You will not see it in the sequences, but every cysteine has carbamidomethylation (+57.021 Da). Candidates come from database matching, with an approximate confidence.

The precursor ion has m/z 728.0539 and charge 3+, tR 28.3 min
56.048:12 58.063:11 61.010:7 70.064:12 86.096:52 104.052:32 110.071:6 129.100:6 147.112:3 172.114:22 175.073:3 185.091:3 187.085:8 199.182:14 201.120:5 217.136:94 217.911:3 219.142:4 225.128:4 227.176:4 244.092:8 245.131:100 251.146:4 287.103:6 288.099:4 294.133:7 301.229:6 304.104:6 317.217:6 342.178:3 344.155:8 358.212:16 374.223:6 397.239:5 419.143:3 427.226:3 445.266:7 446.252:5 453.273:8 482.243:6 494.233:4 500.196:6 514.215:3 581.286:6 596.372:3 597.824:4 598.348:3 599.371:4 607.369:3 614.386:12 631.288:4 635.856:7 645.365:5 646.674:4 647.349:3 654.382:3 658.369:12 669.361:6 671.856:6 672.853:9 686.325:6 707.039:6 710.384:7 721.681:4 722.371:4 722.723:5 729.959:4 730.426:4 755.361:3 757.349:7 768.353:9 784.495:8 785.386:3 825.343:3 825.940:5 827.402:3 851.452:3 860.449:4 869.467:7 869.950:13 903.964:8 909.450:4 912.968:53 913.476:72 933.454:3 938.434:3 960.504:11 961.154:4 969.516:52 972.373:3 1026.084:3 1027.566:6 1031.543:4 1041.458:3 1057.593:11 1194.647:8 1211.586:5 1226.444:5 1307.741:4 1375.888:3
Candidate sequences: {"MLISSEDVLHSWAVPSLGLK": "secure"}
Molecular formula: C99H160N24O29S
Monoisotopic mass: 2181.1504 Da
Share of listed intensity explained: 61%
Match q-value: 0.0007
Neutral mass: 2181.140 Da
Order not shown by the fragments: M1-L2, E6-V8, S11-W12, A13-V14, P15-L17, G18-L19
Assigned peaks: 70.064 is imm P; 86.096 is imm L/I; 104.052 is imm M; 110.071 is imm H; 129.100 is y1-H2O; 147.112 is y1; 185.091 is internal PS; 217.136 is a2; 227.176 is internal LI; 245.131 is b2; 317.217 is y3; 358.212 is b3; 397.239 is internal VPSL; 596.372 is y6-H2O; 597.824 is y11++; 614.386 is y6; 645.365 is y12-H2O++; 654.382 is y12++; 722.371 is precursor-NH3+++; 784.495 is y8; 825.940 is y15++; 860.449 is y16-H2O++; 869.467 is y16++; 903.964 is y17-H2O++; 912.968 is y17++; 913.476 is y17++ isotope; 960.504 is y18-H2O++; 969.516 is y18++; 1057.593 is y10; 1194.647 is y11; 1307.741 is y12

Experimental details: Sampled organism(s): Equus caballus. The sample: material: spermatozoa; method: reversed-phase UHPLC, positive ESI, Q-TOF, auto MS/MS, label-free. Digestion: trypsin. Precursors were fragmented using CID.